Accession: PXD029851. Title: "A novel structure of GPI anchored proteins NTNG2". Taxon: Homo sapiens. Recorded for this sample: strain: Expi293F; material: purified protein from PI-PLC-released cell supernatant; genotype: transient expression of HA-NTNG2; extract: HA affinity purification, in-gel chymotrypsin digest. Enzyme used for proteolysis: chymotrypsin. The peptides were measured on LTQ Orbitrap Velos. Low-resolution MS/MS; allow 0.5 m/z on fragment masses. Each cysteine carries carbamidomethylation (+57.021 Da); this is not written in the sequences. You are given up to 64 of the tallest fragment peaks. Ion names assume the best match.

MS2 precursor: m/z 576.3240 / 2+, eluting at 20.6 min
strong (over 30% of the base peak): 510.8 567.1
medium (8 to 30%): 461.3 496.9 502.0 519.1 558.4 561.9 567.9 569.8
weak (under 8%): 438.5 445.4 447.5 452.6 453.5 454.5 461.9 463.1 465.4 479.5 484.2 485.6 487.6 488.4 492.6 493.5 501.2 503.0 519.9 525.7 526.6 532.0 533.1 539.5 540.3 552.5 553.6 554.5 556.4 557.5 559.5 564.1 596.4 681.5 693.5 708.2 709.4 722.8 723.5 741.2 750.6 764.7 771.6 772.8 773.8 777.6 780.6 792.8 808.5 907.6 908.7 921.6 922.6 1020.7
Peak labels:
mz,ion
461.3,b8++
502.0,b9-H2O++
510.8,b9++
519.1,y9++
556.4,b5
567.1,precursor-H2O++
596.4,y5
693.5,b6
808.5,b7
908.7,y8
921.6,b8
922.6,b8 isotope
1020.7,b9
Ranking:
* DKAQIHDLVL 0.99
PTMs: none; Calculated mass: 1150.6346 Da; Precursor mass error: -1.0 ppm; Explained intensity: 48%; Protein: Heat shock 70 kDa protein 1A (HSPA1A, P0DMV8); Protein's organism: Homo sapiens; Observed mass: 1150.633 Da; Residues the ladder does not order: A3-I5